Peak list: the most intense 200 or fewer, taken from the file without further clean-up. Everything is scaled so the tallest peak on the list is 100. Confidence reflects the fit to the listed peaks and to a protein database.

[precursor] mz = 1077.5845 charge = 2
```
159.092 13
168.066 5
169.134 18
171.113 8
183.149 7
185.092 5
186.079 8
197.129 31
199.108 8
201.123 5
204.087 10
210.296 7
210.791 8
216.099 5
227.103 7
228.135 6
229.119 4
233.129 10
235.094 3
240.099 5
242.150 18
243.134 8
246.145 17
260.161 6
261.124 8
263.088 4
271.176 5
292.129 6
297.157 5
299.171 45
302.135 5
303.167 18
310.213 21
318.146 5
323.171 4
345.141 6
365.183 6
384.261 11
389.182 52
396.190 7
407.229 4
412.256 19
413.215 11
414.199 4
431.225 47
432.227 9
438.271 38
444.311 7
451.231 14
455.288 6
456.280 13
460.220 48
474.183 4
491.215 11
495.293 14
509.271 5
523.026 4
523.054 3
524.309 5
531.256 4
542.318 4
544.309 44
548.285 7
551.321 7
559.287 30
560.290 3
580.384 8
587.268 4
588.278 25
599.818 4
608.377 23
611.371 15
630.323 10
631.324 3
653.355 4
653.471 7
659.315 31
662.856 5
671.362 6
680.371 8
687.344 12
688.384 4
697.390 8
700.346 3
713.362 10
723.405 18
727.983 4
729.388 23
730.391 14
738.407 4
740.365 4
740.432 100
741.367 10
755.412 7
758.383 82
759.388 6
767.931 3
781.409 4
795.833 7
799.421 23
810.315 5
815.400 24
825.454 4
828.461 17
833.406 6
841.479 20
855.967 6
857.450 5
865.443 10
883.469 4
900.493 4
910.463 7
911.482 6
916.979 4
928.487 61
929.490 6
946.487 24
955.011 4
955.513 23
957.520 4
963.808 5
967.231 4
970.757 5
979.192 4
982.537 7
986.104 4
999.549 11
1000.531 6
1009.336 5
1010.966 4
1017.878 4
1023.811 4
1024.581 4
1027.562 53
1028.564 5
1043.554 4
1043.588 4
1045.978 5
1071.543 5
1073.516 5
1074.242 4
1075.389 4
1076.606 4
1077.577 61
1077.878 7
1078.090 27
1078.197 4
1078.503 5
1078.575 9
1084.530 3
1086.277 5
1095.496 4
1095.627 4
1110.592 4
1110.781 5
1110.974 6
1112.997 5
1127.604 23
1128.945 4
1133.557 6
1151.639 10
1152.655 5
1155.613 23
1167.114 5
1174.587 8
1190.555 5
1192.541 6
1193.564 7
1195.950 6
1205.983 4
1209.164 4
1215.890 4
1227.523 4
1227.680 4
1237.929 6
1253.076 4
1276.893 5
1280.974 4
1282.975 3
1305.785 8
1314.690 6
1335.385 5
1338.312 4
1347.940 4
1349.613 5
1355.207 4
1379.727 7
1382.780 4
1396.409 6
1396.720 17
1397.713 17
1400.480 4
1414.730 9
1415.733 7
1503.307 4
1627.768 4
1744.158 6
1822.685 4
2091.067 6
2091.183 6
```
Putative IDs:
#1 AGAPYQAVGLVQGTTPVLQGLN: secure, 99%
Molecular formula: C96H156N26O30 | Theoretical neutral mass: 2153.1481 Da | Error: +3.0 ppm | Matched intensity: 56% | Backbone bonds with an ion: 15 of 21 | Source protein: D-3-phosphoglycerate dehydrogenase (PHGDH, O43175) | Protein positions: 428-449 | Protein's organism: Homo sapiens | Order not shown by the fragments: A1-P4, G13-T14, P16-V17, L21-N22
Peak labels: y2 246.15, y3 303.17, y4 431.23, y5 544.31, y7 740.43, y8 841.48, y10 999.55, y11 1127.60, b4 297.16, b5 460.22, b6 588.28, b7 659.32, b8 758.38, b9 815.40, b10 928.49, b11 1027.56, b12 1155.61, b15 1414.73, y2-H2O 228.14, y2-NH3 229.12, y4-H2O 413.22, y4-NH3 414.20, y7-NH3 723.41, b8-H2O 740.37, b15-H2O 1396.72, a5 432.23, a7 631.32, a8 730.39, a10 900.49, precursor^2 1077.58, internal-PV-CO 169.13, internal-AV 171.11, internal-PV 197.13, internal-TP 199.11, internal-PY-CO 233.13, internal-LQ 242.15, internal-PY 261.12, internal-YQ 292.13, internal-QAV 299.17, internal-PVL 310.21, internal-PYQ 389.18, internal-LQGL 412.26, internal-PVLQ 438.27, internal-PVLQG 495.29, internal-PYQAV 559.29, internal-PVLQGL 608.38, internal-PYQAV 13C 560.29, b8 13C 759.39, b10 13C 929.49, b11 13C 1028.56, b15-H2O 13C 1397.71, b15 13C 1415.73

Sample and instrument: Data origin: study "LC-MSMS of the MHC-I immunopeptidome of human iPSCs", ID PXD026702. Sample source (organism): Homo sapiens. The study profiles MHC class I-presented peptides of human induced pluripotent stem cells to find pluripotency-associated peptides that could serve as shared tumor-specific antigens. Three iPSC lines were analysed either untreated or after interferon gamma treatment to raise MHC-I levels, each in two technical injections. Conditions of this sample: strain: Fibro-iPSC; material: cells; treatment: untreated; extract: MHC class I immunoprecipitation (W6/32). The samples were not digested with a protease. The mass spectrometer was Q Exactive HF.